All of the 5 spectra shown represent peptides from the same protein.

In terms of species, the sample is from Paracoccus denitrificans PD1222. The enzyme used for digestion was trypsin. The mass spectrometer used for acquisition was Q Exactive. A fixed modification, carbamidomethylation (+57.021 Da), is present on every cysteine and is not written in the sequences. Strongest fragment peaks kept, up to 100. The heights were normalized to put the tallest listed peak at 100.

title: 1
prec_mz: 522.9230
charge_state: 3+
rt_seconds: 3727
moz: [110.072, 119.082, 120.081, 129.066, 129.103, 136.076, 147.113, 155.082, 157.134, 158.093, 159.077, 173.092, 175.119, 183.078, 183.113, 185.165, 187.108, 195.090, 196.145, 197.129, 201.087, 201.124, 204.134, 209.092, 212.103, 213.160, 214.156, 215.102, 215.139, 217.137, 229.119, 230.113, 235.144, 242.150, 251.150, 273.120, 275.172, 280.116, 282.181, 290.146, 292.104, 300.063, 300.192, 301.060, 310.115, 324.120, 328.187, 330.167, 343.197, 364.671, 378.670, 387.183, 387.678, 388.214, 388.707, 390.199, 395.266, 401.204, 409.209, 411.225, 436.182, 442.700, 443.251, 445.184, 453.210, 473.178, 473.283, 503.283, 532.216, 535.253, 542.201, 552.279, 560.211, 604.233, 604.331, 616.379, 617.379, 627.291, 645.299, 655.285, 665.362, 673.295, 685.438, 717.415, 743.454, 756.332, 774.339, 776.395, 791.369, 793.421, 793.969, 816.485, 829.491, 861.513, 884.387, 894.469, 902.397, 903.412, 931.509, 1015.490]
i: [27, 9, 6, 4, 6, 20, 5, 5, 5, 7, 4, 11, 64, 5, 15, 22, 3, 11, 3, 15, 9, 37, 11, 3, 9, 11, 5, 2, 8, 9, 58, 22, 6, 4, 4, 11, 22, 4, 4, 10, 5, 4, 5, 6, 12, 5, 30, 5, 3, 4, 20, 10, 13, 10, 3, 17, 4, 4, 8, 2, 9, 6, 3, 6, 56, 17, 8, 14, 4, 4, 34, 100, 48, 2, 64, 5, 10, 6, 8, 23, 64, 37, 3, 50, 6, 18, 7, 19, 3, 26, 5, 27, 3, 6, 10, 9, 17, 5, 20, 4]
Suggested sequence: HGDYSLTQIVYDR
P(correct): 0.99
Fragment annotation: {"552.28": "y4", "175.12": "y1", "665.36": "y5", "453.21": "y3", "560.21": "b5", "201.12": "SL internal", "673.30": "b6", "542.20": "b5-18", "110.07": "H immonium", "793.42": "y6", "655.29": "b6-18", "230.11": "TQ internal", "185.17": "IV-28 internal", "378.67": "b7-18^2", "136.08": "Y immonium", "776.40": "y6-17", "756.33": "b7-18", "473.18": "b4", "902.40": "b8", "183.11": "SL-18 internal", "197.13": "LT-18 internal", "387.68": "b7^2", "310.12": "b3", "213.16": "IV internal", "195.09": "b2", "273.12": "y2-17", "290.15": "y2", "884.39": "b8-18", "436.18": "y3-17", "894.47": "y7", "212.10": "TQ-18 internal", "645.30": "a6", "215.14": "LT internal", "158.09": "y1-17", "774.34": "b7", "442.70": "b8-18^2", "445.18": "a4", "292.10": "b3-18", "214.16": "QI-28 internal", "242.15": "QI internal", "532.22": "a5", "1015.49": "b9", "535.25": "y4-17", "343.20": "LTQ internal"}
Probable co-eluting peptide: LDVITLDAGK, charge 2, m/z 522.80; its peaks: y1 147.11, y2 204.13, b2 229.12, y3 275.17, b3 328.19, y4 390.20, y5 503.28, y6 604.33, y7 717.42, y8 816.49, y9 931.51

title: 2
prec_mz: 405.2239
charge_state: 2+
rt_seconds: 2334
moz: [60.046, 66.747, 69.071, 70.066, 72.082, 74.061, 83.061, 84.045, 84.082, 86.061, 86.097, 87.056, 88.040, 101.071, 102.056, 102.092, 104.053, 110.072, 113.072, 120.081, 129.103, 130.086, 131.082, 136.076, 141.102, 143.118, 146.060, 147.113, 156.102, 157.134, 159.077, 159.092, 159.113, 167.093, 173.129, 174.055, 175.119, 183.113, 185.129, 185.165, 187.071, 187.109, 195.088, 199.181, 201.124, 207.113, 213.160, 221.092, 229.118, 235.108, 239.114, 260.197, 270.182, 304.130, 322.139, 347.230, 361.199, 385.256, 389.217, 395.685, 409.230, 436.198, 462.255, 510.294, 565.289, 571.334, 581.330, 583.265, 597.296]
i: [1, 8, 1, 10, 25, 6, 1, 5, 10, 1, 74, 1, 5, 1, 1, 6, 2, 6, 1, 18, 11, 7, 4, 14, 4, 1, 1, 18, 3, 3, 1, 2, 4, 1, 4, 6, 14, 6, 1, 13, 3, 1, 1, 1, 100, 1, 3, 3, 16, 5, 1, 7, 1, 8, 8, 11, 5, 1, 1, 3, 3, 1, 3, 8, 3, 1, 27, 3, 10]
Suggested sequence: DLAYSIK
P(correct): 0.98
Fragment annotation: {"201.12": "a2", "86.10": "L/I immonium", "581.33": "y5", "147.11": "y1", "229.12": "b2", "136.08": "Y immonium", "129.10": "y1-18", "347.23": "y3", "84.08": "K-17 immonium", "510.29": "y4", "322.14": "AYS internal", "304.13": "AYS-18 internal", "130.09": "y1-17", "260.20": "y2", "88.04": "a1", "235.11": "AY internal", "157.13": "LA-28 internal", "207.11": "AY-28 internal", "60.05": "S immonium", "185.13": "LA internal"}

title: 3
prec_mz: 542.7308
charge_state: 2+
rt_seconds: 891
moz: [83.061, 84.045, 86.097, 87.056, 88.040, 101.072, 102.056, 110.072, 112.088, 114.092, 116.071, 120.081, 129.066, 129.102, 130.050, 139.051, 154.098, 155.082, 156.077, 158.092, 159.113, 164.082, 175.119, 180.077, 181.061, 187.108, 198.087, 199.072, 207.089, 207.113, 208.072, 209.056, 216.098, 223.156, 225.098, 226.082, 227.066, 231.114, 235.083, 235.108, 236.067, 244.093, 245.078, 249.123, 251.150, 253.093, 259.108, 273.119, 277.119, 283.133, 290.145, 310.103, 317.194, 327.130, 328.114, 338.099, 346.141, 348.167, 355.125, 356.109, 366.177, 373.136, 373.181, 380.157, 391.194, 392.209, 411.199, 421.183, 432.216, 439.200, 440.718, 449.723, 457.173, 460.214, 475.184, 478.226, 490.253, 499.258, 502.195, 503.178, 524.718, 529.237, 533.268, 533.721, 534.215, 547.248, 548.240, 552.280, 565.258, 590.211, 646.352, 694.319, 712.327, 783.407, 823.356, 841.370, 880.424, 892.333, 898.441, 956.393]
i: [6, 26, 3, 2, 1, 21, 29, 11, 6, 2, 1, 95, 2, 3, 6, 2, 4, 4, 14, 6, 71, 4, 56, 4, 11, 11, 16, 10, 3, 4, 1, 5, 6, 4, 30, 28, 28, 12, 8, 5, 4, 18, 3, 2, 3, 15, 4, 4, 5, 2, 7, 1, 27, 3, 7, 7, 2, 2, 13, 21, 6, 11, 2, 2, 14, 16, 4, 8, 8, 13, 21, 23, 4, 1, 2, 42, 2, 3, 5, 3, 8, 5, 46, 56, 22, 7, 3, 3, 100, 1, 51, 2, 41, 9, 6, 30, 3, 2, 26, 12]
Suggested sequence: QDEFSSTDR
P(correct): 0.99
Fragment annotation: {"565.26": "y5", "120.08": "F immonium", "533.72": "precursor-18^2", "175.12": "y1", "478.23": "y4", "712.33": "y6", "841.37": "y7", "102.06": "E immonium", "227.07": "b2-17", "226.08": "b2-18", "84.05": "E-18 immonium", "534.22": "precursor-17^2", "101.07": "a1", "356.11": "b3-17", "244.09": "b2", "391.19": "y3", "355.13": "b3-18", "956.39": "y8", "373.14": "b3", "547.25": "y5-18", "290.15": "y2", "112.09": "R-17 immonium", "158.09": "y1-17", "823.36": "y7-18", "216.10": "a2", "235.11": "FS internal", "502.20": "b4-18", "277.12": "EF internal", "207.11": "FS-28 internal", "259.11": "EF-18 internal", "273.12": "y2-17", "245.08": "DE internal", "503.18": "b4-17", "892.33": "b8-18", "283.13": "y5^2", "373.18": "y3-18", "249.12": "EF-28 internal", "694.32": "y6-18", "590.21": "b5-17", "460.21": "y4-18", "88.04": "D immonium"}

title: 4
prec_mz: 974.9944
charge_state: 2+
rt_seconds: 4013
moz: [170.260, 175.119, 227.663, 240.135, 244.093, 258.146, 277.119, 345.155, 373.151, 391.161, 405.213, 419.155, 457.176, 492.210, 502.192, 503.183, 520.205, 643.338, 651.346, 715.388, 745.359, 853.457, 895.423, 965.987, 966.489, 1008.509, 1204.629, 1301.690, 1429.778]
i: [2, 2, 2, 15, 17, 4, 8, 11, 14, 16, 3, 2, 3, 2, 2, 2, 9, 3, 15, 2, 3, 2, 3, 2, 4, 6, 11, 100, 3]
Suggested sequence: ENFEKPPVICLSVSSSR
P(correct): 0.99
Fragment annotation: {"1301.69": "y12", "244.09": "b2", "391.16": "b3", "240.14": "EK-18 internal", "651.35": "y12^2", "373.15": "b3-18", "1204.63": "y11", "520.21": "b4", "277.12": "FE internal", "1008.51": "y9", "966.49": "precursor-17^2", "258.15": "EK internal", "1429.78": "y13", "895.42": "y8", "405.21": "FEK internal", "745.36": "b6", "492.21": "a4", "502.19": "b4-18", "715.39": "y13^2", "853.46": "y15^2", "965.99": "precursor-18^2", "503.18": "b4-17", "175.12": "y1"}

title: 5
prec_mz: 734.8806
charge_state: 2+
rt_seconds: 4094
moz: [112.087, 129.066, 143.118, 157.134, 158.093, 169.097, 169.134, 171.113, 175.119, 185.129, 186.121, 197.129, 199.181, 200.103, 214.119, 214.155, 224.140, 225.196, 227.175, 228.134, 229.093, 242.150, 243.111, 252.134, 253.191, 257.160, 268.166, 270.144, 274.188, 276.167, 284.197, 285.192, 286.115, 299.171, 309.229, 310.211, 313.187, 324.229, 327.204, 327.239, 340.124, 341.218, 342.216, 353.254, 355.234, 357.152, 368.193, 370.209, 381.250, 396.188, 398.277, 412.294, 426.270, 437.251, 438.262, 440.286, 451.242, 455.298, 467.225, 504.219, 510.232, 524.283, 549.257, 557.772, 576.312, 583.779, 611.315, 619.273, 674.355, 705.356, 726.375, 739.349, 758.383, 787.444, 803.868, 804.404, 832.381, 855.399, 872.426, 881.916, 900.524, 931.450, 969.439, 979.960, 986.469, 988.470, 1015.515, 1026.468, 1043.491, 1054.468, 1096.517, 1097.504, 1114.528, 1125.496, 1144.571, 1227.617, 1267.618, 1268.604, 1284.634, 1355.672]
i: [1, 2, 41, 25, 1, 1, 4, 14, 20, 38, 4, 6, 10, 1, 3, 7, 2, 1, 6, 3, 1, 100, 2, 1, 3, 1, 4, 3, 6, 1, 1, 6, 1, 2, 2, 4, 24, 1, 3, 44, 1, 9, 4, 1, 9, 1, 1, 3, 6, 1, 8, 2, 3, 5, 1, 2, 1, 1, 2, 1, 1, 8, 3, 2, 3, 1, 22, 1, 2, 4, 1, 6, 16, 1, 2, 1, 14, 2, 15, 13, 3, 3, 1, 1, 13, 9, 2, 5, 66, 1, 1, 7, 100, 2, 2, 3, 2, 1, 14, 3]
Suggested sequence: LAGIAGNNFSSYVR
P(correct): 0.99
Fragment annotation: {"242.15": "b3", "1114.53": "y10", "1043.49": "y9", "327.24": "a4", "143.12": "GI-28 internal", "185.13": "b2", "157.13": "a2", "313.19": "AGIA internal", "611.32": "y5", "175.12": "y1", "758.38": "y6", "872.43": "y7", "1284.63": "y12", "171.11": "GI internal", "986.47": "y8", "355.23": "b4", "524.28": "y4", "398.28": "a5", "1097.50": "y10-17", "214.16": "a3", "274.19": "y2", "1026.47": "y9-17", "437.25": "y3", "1227.62": "y11", "549.26": "y10-17^2", "426.27": "b5", "1355.67": "y13", "557.77": "y10^2", "243.11": "AGN internal", "129.07": "AG internal", "855.40": "y7-17", "224.14": "b3-18", "1267.62": "y12-17", "299.17": "GIAG internal", "726.38": "precursor-17^2", "357.15": "AGNN internal", "158.09": "y1-17", "286.12": "GNN internal", "1096.52": "y10-18", "229.09": "NN internal", "257.16": "y2-17", "969.44": "y8-17", "112.09": "R-17 immonium"}

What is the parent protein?
DUF1852 domain-containing protein (Pden_1354, A1B1R2).

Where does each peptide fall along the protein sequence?
DLAYSIK (4-10), LAGIAGNNFSSYVR (109-122), ENFEKPPVICLSVSSSR (165-181), QDEFSSTDR (199-207), HGDYSLTQIVYDR (280-292).

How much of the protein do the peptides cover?
The coverage comes to 60 of 327 residues, or 18%.